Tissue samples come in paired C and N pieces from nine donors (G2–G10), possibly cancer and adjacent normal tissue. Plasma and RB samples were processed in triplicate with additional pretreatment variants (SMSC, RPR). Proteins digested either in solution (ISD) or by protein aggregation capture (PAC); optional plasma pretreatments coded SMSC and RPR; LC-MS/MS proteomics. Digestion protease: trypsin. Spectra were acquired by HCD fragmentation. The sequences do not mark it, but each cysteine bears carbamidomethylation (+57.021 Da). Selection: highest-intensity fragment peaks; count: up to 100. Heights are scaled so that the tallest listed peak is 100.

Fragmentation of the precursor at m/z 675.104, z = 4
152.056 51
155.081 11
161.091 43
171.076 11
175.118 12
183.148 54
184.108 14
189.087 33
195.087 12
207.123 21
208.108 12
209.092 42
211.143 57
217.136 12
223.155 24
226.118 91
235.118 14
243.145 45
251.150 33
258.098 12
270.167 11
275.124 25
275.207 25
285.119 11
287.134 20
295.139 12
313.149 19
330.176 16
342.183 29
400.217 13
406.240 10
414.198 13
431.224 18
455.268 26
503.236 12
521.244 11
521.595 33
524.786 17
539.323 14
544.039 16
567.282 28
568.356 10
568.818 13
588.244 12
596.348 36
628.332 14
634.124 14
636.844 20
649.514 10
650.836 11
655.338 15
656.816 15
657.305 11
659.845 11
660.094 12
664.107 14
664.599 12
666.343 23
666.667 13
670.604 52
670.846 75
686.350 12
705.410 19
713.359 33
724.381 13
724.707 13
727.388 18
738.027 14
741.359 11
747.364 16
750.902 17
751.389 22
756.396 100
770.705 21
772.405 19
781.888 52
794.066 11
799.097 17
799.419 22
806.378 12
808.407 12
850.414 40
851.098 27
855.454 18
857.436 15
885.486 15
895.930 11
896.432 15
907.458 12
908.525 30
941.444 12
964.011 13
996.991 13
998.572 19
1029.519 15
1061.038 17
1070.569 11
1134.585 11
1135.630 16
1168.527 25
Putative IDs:
* TSNKPLMIIHHLDECPHSQALKK - 0.99
Modified residues: only the fixed ones; Calculated mass: 2696.3891 Da; Backbone bonds with an ion: 16 of 22; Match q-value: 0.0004; Neutral mass: 2696.387 Da; Residues the ladder does not order: T1-S2, P5-L6, E14-C15, H17-A20
Ion assignments:
161.091 → a(2)
171.076 → b(2)-H2O
189.087 → b(2)
275.207 → y(2)
285.119 → b(3)-H2O
287.134 → internal SQA
330.176 → internal SNK
342.183 → internal PLM
400.217 → internal SQAL
406.240 → y(7)++
414.198 → b(4)-NH3
431.224 → b(4)
455.268 → internal PLMI
503.236 → internal HHLD
521.244 → internal PHSQA
521.595 → y(13)+++
567.282 → y(14)+++
568.356 → internal PLMII
628.332 → b(11)-NH3++
636.844 → b(11)++
656.816 → y(11)++
670.604 → p-H2O++++
670.846 → p-NH3++++
686.350 → y(17)+++
705.410 → internal PLMIIH
713.359 → y(12)++
750.902 → b(13)++
756.396 → y(19)+++
770.705 → b(20)+++
772.405 → b(7)
781.888 → y(13)++
799.097 → y(20)+++
808.407 → b(21)+++
850.414 → y(14)++
851.098 → b(22)+++
885.486 → b(8)
908.525 → y(8)
998.572 → b(9)
1135.630 → b(10)